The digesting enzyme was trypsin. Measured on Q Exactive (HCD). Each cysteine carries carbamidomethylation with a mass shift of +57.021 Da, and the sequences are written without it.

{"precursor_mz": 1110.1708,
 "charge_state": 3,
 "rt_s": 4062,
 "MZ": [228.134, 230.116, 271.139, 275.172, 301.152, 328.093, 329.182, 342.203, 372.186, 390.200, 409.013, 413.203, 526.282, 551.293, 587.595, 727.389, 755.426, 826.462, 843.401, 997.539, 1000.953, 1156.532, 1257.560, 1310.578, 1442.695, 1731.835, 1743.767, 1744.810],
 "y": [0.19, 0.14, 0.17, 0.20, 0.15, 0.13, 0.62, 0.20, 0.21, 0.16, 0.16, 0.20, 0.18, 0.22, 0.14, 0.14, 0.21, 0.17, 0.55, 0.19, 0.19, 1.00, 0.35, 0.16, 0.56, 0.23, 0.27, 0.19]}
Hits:
1. SIQLGFSSVM[Oxidation]M[Oxidation]DGSLGEDGKTPTDYEYNVR: 0.90
Formula: C141H218N36O53S2
Calculated monoisotopic mass: 3327.4911 Da
Precursor error: -0.2 ppm
Cleavages seen: 8 of 29
Measured neutral mass: 3327.491 Da
Residues the ladder does not order: S1-Q3, L4-D12, G13-L15, G16-D18, G19-K20, P22-D24, Y25-E26, Y27-R30
Fragment annotation: 301.152 (int(DGK)) | 329.182 (b3) | 413.203 (y6-H2O(2+)) | 551.293 (y4) | 843.401 (y6) | 1000.953 (y18(2+)) | 1156.532 (y9) | 1257.560 (y10) | 1310.578 (b12-H2O) | 1442.695 (y12) | 1743.767 (y15)